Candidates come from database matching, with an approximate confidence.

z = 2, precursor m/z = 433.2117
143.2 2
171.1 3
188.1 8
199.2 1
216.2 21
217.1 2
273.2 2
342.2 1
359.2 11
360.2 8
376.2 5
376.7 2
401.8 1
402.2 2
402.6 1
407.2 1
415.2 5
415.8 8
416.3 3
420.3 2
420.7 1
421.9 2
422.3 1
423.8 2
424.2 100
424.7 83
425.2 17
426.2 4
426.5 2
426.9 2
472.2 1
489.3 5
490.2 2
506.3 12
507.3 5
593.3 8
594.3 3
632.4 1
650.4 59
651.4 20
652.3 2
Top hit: NTGSFPSR (very high, 99%)
Modifications: none
Molecular formula: C36H56N12O13
Intensity explained: 62%
Bonds covered: 5 of 7
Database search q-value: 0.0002
Protein: Formate acetyltransferase (Blon_1715, B7GSW1)
Species: Bifidobacterium longum
Stretches of unproven order: P6-R8
Peak identities: 359.2 y3, 506.3 y4, 593.3 y5, 650.4 y6, 376.2 y7^2, 216.2 b2, 360.2 b4, 507.3 b5, 188.1 a2, 424.2 p-H2O^2, 594.3 y5 13C, 651.4 y6 13C

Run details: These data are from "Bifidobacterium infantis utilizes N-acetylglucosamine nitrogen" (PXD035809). Organisms in this study: Bifidobacterium longum subsp. infantis and Bifidobacterium longum subsp. infantis ATCC 15697 = JCM 1222 = DSM 20088. Recorded for this sample: strain: ATCC 15697 (UMA 272); material: cells; medium: modified MRS with L-cysteine 0.03% only; time: mid-exponential phase. The proteins were cleaved with trypsin. Tandem mass spectra were obtained on Orbitrap Fusion. The fragment scans are low resolution (about ±0.5 m/z).